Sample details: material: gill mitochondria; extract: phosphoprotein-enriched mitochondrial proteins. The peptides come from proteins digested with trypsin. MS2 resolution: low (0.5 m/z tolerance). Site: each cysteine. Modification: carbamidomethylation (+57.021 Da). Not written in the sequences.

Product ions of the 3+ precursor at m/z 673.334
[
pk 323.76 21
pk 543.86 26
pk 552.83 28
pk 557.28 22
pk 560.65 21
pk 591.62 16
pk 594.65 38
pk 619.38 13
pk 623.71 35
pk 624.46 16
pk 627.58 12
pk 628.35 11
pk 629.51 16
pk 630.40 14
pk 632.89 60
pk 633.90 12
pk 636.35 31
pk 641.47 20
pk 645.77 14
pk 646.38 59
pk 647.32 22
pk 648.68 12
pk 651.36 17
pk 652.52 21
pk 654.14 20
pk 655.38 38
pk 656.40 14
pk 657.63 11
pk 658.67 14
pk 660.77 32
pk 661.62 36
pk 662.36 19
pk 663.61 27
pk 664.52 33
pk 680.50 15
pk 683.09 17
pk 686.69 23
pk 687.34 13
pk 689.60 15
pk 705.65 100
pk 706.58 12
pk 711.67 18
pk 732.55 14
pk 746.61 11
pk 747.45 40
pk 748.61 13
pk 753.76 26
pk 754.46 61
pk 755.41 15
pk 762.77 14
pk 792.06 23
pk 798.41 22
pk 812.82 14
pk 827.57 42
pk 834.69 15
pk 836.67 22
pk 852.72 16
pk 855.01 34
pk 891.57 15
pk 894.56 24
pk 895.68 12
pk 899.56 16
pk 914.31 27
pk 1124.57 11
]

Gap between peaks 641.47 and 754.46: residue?
They sit 112.99 apart, and that matches leucine or isoleucine (L/I) (residue mass 113.08).

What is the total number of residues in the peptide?
Residues: 17.

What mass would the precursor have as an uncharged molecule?
(m/z − 1.00728) × 3 = 2016.980 Da.

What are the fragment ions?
[(646.38, "y(6)"), (323.76, "y(6)++"), (747.45, "y(7) +T"), (894.56, "y(8) +F"), (552.83, "y(10)++ +PL"), (632.89, "y(11)++ +C"), (689.60, "y(12)++ +L"), (836.67, "y(14)++ +FF"), (641.47, "b(5)"), (754.46, "b(6) +L"), (1124.57, "b(9) +CPL"), (636.35, "b(10)++ +F"), (647.32, "y(6) iso1"), (748.61, "y(7) iso1"), (755.41, "b(6) iso1"), (895.68, "y(8) iso1")]

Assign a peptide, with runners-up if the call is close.
  FAQFFLCPLFTPSATDR (very high, 99%)

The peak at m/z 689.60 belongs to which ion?
Ion: y(12)++. m/z: 689.60. Corresponds to the last 12 residues (LCPLFTPSATDR), charge 2+.

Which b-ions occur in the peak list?
b5, b6, b9 and b10.